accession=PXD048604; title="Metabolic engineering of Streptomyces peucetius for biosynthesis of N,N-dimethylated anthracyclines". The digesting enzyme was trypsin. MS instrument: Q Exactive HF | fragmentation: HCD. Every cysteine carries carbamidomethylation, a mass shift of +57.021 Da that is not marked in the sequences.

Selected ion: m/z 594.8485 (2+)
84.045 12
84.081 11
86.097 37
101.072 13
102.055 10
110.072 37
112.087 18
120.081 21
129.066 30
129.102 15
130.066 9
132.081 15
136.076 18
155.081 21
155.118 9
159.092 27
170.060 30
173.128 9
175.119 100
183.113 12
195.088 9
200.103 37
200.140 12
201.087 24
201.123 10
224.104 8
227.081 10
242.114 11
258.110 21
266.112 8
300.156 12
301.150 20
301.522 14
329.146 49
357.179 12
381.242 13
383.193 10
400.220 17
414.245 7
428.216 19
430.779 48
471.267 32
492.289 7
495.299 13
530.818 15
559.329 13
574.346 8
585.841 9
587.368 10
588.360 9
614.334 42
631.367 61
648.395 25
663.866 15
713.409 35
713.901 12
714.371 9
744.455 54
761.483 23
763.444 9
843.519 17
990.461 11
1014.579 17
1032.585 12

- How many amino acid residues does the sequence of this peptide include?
  11 residues in total.

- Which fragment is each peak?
  84.045 immonium E-H2O; 86.097 immonium L/I; 101.072 a2; 102.055 immonium E; 112.087 immonium R-NH3; 120.081 immonium F; 129.066 b2; 175.119 y1; 200.103 b3; 201.087 int. AE; 258.110 int. GAE; 300.156 int. AEV; 301.150 a4; 329.146 b4; 357.179 int. GAEV; 381.242 y6 2+; 400.220 a5; 428.216 b5; 430.779 y7 2+; 495.299 y8 2+; 530.818 y9 2+; 559.329 y10 2+; 574.346 y4-NH3; 585.841 precursor-H2O 2+; 631.367 y5-NH3; 648.395 y5; 744.455 y6-NH3; 761.483 y6; 843.519 y7-NH3; 1014.579 b10

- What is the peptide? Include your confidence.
  AGAEVLGFLRR, secure

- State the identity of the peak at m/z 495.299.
  You are looking at y8 2+ at m/z 495.299, which corresponds to the last 8 residues (EVLGFLRR), charge 2+.

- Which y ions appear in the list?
  y1, y5, y6, y7, y8, y9 and y10.

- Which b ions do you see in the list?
  b2, b3, b4, b5 and b10.